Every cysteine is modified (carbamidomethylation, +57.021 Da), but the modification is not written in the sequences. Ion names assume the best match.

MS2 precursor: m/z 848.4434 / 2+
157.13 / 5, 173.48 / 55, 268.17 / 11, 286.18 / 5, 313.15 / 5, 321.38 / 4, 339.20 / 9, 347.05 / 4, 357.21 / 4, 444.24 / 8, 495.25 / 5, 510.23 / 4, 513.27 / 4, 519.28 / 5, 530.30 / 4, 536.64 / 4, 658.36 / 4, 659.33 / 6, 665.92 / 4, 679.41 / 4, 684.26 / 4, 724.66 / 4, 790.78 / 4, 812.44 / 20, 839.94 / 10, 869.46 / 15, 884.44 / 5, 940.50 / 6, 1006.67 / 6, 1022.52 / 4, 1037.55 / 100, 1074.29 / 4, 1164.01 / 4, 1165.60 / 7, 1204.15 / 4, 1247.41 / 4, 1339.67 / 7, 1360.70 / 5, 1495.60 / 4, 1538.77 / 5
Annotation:
530.30  y6
658.36  y8 +GA
812.44  y10 +PG
869.46  y11 +G
940.50  y12 +A
1037.55  y13 +P
519.28  y13^2+
1165.60  y14 +Q
1339.67  y16 +SS
286.18  b3 +ALT
357.21  b4 +A
444.24  b5 +S
659.33  b7 +SQ
884.44  b10 +PAG
268.17  b3-18
339.20  b4-18
513.27  b6-18
157.13  a2
313.15  internal SQP
Putative IDs:
* ALTASSQPAGPGGAGGGLAR: confident
Modified residues: none; Formula: C70H118N24O25; Monoisotopic mass: 1694.8700 Da; Error: +1.3 ppm; Explained intensity: 61%; Bond coverage: 10 of 19

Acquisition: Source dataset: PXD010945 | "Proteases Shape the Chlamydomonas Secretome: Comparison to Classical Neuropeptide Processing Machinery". Sample source (organism): Chlamydomonas reinhardtii. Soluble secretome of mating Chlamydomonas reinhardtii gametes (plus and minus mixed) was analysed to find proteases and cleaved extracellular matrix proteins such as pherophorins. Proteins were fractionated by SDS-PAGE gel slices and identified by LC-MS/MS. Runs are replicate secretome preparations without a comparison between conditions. Conditions of this sample: material: soluble secretome of mating gametes; extract: SDS-PAGE gel slice, tryptic digest. The peptides come from proteins digested with trypsin. MS instrument: Orbitrap Fusion | fragmentation: HCD.